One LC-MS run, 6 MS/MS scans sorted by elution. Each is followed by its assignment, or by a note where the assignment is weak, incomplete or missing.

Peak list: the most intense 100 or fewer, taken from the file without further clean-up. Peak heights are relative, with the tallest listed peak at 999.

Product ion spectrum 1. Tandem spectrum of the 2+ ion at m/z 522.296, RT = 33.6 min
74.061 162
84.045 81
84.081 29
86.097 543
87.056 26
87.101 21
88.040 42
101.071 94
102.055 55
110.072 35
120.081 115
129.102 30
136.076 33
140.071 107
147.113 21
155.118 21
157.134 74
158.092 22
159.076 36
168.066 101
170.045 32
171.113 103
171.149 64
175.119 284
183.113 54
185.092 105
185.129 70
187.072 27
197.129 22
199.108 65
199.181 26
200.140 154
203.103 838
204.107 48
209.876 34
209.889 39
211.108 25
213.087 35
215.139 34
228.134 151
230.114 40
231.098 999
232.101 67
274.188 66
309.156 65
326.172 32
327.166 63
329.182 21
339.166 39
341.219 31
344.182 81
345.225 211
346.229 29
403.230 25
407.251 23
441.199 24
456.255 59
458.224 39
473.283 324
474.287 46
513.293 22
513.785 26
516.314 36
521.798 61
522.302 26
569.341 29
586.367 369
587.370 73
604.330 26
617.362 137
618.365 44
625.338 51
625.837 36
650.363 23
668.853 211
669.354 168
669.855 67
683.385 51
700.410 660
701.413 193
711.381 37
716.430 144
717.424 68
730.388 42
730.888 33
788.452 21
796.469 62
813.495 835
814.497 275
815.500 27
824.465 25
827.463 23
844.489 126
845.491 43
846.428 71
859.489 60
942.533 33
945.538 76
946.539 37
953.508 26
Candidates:
- TELNLQAVR	high
Modifications: none
Cleavages seen: 8 of 8
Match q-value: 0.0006
Source protein: Phasin (PHA-granule associated protein) (phaP3, Q0K9Q2)
Protein positions: 35-43
Taxon: Cupriavidus necator
Precursor neutral mass: 1042.577 Da
Identified fragments: 74.061 (a1); 84.045 (immonium E-H2O); 86.097 (immonium L/I); 87.056 (immonium N); 87.101 (immonium L/I 13C); 101.071 (immonium Q); 102.055 (immonium E); 158.092 (y1-NH3); 171.113 (int(AV)); 175.119 (y1); 200.140 (int(LN-CO)); 203.103 (a2); 204.107 (a2 13C); 213.087 (b2-H2O); 228.134 (int(LN)); 231.098 (b2); 232.101 (b2 13C); 274.188 (y2); 326.172 (b3-H2O); 341.219 (int(LNL)); 344.182 (b3); 345.225 (y3); 346.229 (y3 13C); 407.251 (y7^2+); 441.199 (b4-NH3); 456.255 (y4-NH3); 458.224 (b4); 473.283 (y4); 474.287 (y4 13C); 513.293 (precursor-H2O^2+); 513.785 (precursor-NH3^2+); 569.341 (y5-NH3); 586.367 (y5); 587.370 (y5 13C); 683.385 (y6-NH3); 700.410 (y6); 701.413 (y6 13C); 796.469 (y7-NH3); 813.495 (y7); 814.497 (y7 13C); 815.500 (y7 13C2); 942.533 (y8)

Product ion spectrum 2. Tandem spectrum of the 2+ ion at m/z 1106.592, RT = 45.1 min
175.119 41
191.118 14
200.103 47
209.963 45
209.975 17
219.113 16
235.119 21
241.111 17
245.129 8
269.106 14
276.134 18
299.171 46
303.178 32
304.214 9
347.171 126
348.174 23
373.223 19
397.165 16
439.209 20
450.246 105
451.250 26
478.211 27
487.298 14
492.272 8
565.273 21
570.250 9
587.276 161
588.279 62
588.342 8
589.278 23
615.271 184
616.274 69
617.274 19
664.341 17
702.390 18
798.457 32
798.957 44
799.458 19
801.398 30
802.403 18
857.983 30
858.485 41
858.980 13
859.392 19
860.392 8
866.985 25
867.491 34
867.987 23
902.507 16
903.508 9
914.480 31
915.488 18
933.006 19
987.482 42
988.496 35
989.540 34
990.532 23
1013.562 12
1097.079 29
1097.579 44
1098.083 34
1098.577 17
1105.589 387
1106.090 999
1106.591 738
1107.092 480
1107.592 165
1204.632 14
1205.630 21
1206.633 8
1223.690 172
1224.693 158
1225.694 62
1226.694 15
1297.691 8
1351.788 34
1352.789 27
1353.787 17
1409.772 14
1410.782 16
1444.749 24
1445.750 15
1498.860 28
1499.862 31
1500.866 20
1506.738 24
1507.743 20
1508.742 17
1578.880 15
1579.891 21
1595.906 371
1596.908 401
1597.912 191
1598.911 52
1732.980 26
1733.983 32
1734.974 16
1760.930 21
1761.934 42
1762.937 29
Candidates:
- AFQMHPFKPLVLHVDFQR as its M+2 isotope	high
Modifications: none
Cleavages seen: 15 of 17
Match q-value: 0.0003
Source protein: Large ribosomal subunit protein bL25 (rplY, Q0KEP9)
Protein positions: 75-92
Taxon: Cupriavidus necator
Precursor neutral mass: 2211.169 Da (M+2 peak)
Identified fragments: 175.119 (y1); 191.118 (a2); 219.113 (b2); 235.119 (int(HP)); 241.111 (int(MH-CO)); 245.129 (int(PF)); 269.106 (int(MH)); 276.134 (int(FQ)); 303.178 (y2); 347.171 (b3); 348.174 (b3 13C); 373.223 (int(PFK)); 397.165 (int(QMH)); 450.246 (y3); 451.250 (y3 13C); 478.211 (b4); 565.273 (y4); 587.276 (a5); 588.279 (a5 13C); 589.278 (a5 13C2); 615.271 (b5); 616.274 (b5 13C); 617.274 (b5 13C2); 664.341 (y5); 798.457 (y13^2+); 798.957 (y13^2+ 13C); 799.458 (y13^2+ 13C2); 801.398 (y6); 802.403 (y6 13C); 857.983 (y14-H2O^2+); 858.485 (y14-H2O^2+ 13C); 858.980 (y14-H2O^2+ 13C2); 859.392 (b7); 860.392 (b7 13C); 866.985 (y14^2+); 867.491 (y14^2+ 13C); 867.987 (y14^2+ 13C2); 914.480 (y7); 915.488 (y7 13C); 987.482 (b8); 1013.562 (y8); 1097.079 (precursor-NH3^2+); 1097.579 (precursor-NH3^2+ 13C); 1098.083 (precursor-NH3^2+ 13C2); 1098.577 (precursor-NH3^2+ 13C3); 1105.589 (precursor^2+); 1106.090 (precursor^2+ 13C); 1106.591 (precursor^2+ 13C2); 1107.092 (precursor^2+ 13C3); 1223.690 (y10); 1224.693 (y10 13C); 1225.694 (y10 13C2); 1226.694 (y10 13C3); 1351.788 (y11); 1352.789 (y11 13C); 1353.787 (y11 13C2); 1409.772 (b12); 1410.782 (b12 13C); 1498.860 (y12); 1499.862 (y12 13C); 1500.866 (y12 13C2); 1578.880 (y13-NH3); 1579.891 (y13-NH3 13C); 1595.906 (y13); 1596.908 (y13 13C); 1597.912 (y13 13C2); 1598.911 (y13 13C3); 1732.980 (y14); 1733.983 (y14 13C); 1734.974 (y14 13C2); 1760.930 (b15); 1761.934 (b15 13C); 1762.937 (b15 13C2)

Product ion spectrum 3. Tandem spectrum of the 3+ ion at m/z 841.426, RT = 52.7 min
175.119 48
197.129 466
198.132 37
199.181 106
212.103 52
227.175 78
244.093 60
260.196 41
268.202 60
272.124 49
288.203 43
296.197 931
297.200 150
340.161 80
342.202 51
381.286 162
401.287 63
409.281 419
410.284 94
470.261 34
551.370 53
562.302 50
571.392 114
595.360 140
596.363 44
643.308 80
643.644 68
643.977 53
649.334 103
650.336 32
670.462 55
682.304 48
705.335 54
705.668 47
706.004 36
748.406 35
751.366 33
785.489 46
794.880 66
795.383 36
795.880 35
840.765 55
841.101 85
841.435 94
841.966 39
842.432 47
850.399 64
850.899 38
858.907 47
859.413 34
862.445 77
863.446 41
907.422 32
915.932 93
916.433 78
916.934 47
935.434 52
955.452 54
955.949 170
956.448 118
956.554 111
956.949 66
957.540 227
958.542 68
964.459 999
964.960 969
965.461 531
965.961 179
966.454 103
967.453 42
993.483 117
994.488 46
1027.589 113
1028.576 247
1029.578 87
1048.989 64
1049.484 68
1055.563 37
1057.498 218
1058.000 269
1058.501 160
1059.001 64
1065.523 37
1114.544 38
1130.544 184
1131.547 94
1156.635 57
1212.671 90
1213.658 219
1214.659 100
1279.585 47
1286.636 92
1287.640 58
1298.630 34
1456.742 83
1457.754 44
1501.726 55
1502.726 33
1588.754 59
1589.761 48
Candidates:
- (+26)-LGVLWPNQSSQGVHMNVSGGGMLK	fairly high
Modifications: an acetaldehyde adduct on the N-terminus
Cleavages seen: 16 of 23
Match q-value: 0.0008
Source protein: ABC-type transporter, periplasmic component: FeTfamily (H16_A0759, Q0KDL4)
Protein positions: 245-268
Taxon: Cupriavidus necator
Precursor neutral mass: 2521.256 Da
Identified fragments: 197.129 (b2); 198.132 (b2 13C); 212.103 (int(PN)); 260.196 (y2); 268.202 (a3); 296.197 (b3); 297.200 (b3 13C); 340.161 (int(PNQ)); 381.286 (a4); 409.281 (b4); 410.284 (b4 13C); 562.302 (y6); 595.360 (b5); 596.363 (b5 13C); 649.334 (y7); 650.336 (y7 13C); 748.406 (y8); 751.366 (y15^2+); 794.880 (y16^2+); 795.383 (y16^2+ 13C); 795.880 (y16^2+ 13C2); 850.399 (y17-NH3^2+); 850.899 (y17-NH3^2+ 13C); 858.907 (y17^2+); 859.413 (y17^2+ 13C); 862.445 (y9); 863.446 (y9 13C); 907.422 (y18-NH3^2+); 915.932 (y18^2+); 916.433 (y18^2+ 13C); 916.934 (y18^2+ 13C2); 955.452 (y19-H2O^2+); 955.949 (y19-NH3^2+); 956.448 (y19-NH3^2+ 13C); 956.949 (y19-NH3^2+ 13C2); 964.459 (y19^2+); 964.960 (y19^2+ 13C); 965.461 (y19^2+ 13C2); 965.961 (y19^2+ 13C3); 993.483 (y10); 994.488 (y10 13C); 1048.989 (y20-NH3^2+); 1049.484 (y20-NH3^2+ 13C); 1057.498 (y20^2+); 1058.000 (y20^2+ 13C); 1058.501 (y20^2+ 13C2); 1059.001 (y20^2+ 13C3); 1130.544 (y11); 1131.547 (y11 13C); 1286.636 (y13); 1287.640 (y13 13C); 1501.726 (y15); 1502.726 (y15 13C); 1588.754 (y16); 1589.761 (y16 13C)

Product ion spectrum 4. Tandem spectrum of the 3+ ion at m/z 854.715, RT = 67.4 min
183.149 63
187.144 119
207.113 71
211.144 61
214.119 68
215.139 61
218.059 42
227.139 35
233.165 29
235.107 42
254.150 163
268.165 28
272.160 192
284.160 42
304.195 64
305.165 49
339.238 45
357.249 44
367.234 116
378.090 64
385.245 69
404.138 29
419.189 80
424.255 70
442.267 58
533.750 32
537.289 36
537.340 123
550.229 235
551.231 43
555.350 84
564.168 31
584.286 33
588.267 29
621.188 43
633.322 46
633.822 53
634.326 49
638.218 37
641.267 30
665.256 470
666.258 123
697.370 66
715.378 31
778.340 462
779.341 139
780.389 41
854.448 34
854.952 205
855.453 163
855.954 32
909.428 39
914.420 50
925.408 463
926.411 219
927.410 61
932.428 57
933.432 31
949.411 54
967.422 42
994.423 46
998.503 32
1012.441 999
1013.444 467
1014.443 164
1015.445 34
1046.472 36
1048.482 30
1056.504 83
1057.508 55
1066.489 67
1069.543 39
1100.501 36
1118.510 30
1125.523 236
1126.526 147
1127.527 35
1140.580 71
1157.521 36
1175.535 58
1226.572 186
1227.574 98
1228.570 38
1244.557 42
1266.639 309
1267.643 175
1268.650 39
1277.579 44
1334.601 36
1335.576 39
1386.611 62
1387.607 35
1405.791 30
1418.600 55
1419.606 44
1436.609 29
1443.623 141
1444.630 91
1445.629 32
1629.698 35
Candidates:
- VATIGLC(cam)GC(cam)WGC(cam)TLSFLDMDER as its M+1 isotope	high
Modifications: carbamidomethylation on C7, carbamidomethylation on C9 and carbamidomethylation on C12
Cleavages seen: 16 of 21
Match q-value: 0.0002
Precursor neutral mass: 2561.123 Da (M+1 peak)
Identified fragments: 187.144 (int(TI-CO)); 207.113 (int(SF-CO)); 215.139 (int(TI)); 218.059 (int(C(cam)G)); 235.107 (int(SF)); 254.150 (b3-H2O); 272.160 (b3); 357.249 (a4); 367.234 (b4-H2O); 378.090 (int(C(cam)GC(cam))); 385.245 (b4); 404.138 (int(GC(cam)W)); 419.189 (y3); 424.255 (b5-H2O); 442.267 (b5); 537.340 (b6-H2O); 550.229 (y4); 551.231 (y4 13C); 555.350 (b6); 564.168 (int(C(cam)GC(cam)W)); 665.256 (y5); 666.258 (y5 13C); 697.370 (b7-H2O); 715.378 (b7); 778.340 (y6); 779.341 (y6 13C); 914.420 (b9-H2O); 925.408 (y7); 926.411 (y7 13C); 927.410 (y7 13C2); 932.428 (b9); 933.432 (b9 13C); 994.423 (y8-H2O); 1012.441 (y8); 1013.444 (y8 13C); 1014.443 (y8 13C2); 1015.445 (y8 13C3); 1100.501 (b10-H2O); 1118.510 (b10); 1125.523 (y9); 1126.526 (y9 13C); 1127.527 (y9 13C2); 1157.521 (b11-H2O); 1175.535 (b11); 1226.572 (y10); 1227.574 (y10 13C); 1228.570 (y10 13C2); 1335.576 (b12); 1386.611 (y11); 1387.607 (y11 13C); 1418.600 (b13-H2O); 1419.606 (b13-H2O 13C); 1436.609 (b13); 1443.623 (y12); 1444.630 (y12 13C); 1445.629 (y12 13C2); 1629.698 (y13)

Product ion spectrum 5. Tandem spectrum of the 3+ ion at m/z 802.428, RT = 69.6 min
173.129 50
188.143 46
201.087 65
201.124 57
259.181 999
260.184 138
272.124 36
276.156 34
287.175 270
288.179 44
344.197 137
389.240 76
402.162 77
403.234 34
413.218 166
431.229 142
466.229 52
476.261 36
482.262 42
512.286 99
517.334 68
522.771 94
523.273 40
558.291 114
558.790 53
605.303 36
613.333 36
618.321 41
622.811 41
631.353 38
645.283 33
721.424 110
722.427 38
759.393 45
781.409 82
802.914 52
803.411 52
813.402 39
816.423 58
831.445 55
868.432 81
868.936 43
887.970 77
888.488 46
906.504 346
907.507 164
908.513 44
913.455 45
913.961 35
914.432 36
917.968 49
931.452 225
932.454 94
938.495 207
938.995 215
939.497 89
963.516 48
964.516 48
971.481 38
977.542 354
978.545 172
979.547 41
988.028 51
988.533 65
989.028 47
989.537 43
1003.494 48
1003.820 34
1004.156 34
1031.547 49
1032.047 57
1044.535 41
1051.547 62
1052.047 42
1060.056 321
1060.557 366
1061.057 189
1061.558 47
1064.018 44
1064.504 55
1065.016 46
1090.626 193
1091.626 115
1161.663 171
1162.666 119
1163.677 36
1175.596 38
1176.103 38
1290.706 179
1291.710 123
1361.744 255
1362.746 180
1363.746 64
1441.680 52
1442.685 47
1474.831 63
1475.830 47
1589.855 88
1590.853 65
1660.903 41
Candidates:
- (+26)-LFGSVTNADIAEALAGQGFKLEK	low
Precursor neutral mass: 2404.262 Da
Identified fragments: 173.129 (int(VT-CO)); 201.087 (int(AE)); 201.124 (int(VT)); 259.181 (a2); 260.184 (a2 13C); 272.124 (int(AEA)); 276.156 (y2); 287.175 (b2); 288.179 (b2 13C); 344.197 (b3); 389.240 (y3); 402.162 (int(TNAD)); 403.234 (a4); 413.218 (b4-H2O); 431.229 (b4); 512.286 (b5-H2O); 517.334 (y4); 613.333 (b6-H2O); 721.424 (y6); 722.427 (y6 13C); 816.423 (b8); 887.970 (y17^2+); 888.488 (y8-H2O); 906.504 (y8); 907.507 (y8 13C); 908.513 (y8 13C2); 914.432 (b9-NH3); 931.452 (b9); 932.454 (b9 13C); 938.495 (y18^2+); 938.995 (y18^2+ 13C); 939.497 (y18^2+ 13C2); 977.542 (y9); 978.545 (y9 13C); 979.547 (y9 13C2); 988.028 (y19^2+); 988.533 (y19^2+ 13C); 989.028 (y19^2+ 13C2); 989.537 (y19^2+ 13C3); 1031.547 (y20^2+); 1032.047 (y20^2+ 13C); 1044.535 (b10); 1051.547 (y21-NH3^2+); 1052.047 (y21-NH3^2+ 13C); 1060.056 (y21^2+); 1060.557 (y21^2+ 13C); 1061.057 (y21^2+ 13C2); 1061.558 (y21^2+ 13C3); 1090.626 (y10); 1091.626 (y10 13C); 1161.663 (y11); 1162.666 (y11 13C); 1163.677 (y11 13C2); 1290.706 (y12); 1291.710 (y12 13C); 1361.744 (y13); 1362.746 (y13 13C); 1363.746 (y13 13C2); 1474.831 (y14); 1475.830 (y14 13C); 1589.855 (y15); 1590.853 (y15 13C); 1660.903 (y16)

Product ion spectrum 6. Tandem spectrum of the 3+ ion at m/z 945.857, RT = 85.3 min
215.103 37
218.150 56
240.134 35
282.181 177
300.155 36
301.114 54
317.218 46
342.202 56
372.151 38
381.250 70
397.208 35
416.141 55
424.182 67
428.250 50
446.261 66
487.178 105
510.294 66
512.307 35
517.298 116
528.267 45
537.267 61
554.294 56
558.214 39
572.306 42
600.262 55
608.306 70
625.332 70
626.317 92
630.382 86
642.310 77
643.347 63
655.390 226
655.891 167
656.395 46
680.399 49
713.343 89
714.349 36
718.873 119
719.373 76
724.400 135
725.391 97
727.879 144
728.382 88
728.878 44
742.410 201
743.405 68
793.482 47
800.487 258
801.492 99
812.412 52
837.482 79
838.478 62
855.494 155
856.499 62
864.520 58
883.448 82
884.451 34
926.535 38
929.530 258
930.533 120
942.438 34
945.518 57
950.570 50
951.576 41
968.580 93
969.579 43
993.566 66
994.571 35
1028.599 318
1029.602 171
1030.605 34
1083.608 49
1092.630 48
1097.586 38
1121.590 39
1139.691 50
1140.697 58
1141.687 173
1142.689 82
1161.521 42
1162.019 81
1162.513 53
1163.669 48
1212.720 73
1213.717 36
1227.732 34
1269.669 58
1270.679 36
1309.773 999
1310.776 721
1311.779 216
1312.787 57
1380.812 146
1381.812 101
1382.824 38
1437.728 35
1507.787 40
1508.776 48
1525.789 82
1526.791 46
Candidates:
- QGTATLAVLIDADNAAPAIVEGLLAEVAK as its M+1 isotope	high
Modifications: none
Cleavages seen: 19 of 28
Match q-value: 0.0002
Source protein: NYN domain-containing protein (H16_A3546, Q0K5W6)
Protein positions: 7-35
Taxon: Cupriavidus necator
Precursor neutral mass: 2834.549 Da (M+1 peak)
Identified fragments: 218.150 (y2); 240.134 (int(AAP)); 282.181 (int(PAI)); 300.155 (int(IDA)); 301.114 (int(ADN)); 317.218 (y3); 342.202 (int(LID)); 372.151 (int(ADNA)); 381.250 (int(PAIV)); 416.141 (int(DADN)); 428.250 (y4-H2O); 446.261 (y4); 510.294 (int(PAIVE)); 517.298 (y5); 554.294 (b6-H2O); 572.306 (b6); 625.332 (b7-H2O); 626.317 (b7-NH3); 630.382 (y6); 643.347 (b7); 655.390 (y13^2+); 655.891 (y13^2+ 13C); 656.395 (y13^2+ 13C2); 724.400 (b8-H2O); 742.410 (b8); 800.487 (y8); 801.492 (y8 13C); 837.482 (b9-H2O); 855.494 (b9); 856.499 (b9 13C); 929.530 (y9); 930.533 (y9 13C); 945.518 (precursor^3+); 950.570 (b10-H2O); 951.576 (b10-H2O 13C); 968.580 (b10); 969.579 (b10 13C); 1028.599 (y10); 1029.602 (y10 13C); 1030.605 (y10 13C2); 1083.608 (b11); 1141.687 (y11); 1142.689 (y11 13C); 1212.720 (y12); 1213.717 (y12 13C); 1269.669 (b13); 1270.679 (b13 13C); 1309.773 (y13); 1310.776 (y13 13C); 1311.779 (y13 13C2); 1312.787 (y13 13C3); 1380.812 (y14); 1381.812 (y14 13C); 1382.824 (y14 13C2); 1437.728 (b15-NH3); 1507.787 (b16-H2O); 1525.789 (b16); 1526.791 (b16 13C)

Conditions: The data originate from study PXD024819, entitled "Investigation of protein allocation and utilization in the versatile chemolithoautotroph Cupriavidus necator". The sample comes from Cupriavidus necator H16. Experimental condition: strain: H16 (DSM 428); genome: GCA_000009285.2; material: whole cells; setting: chemostat steady state; medium: minimal medium, ammonium limitation (fructose carbon source); dilution rate: 0.20 per hour. Proteins were cut into peptides with trypsin. Fragmentation by HCD; spectra measured on Q Exactive HF.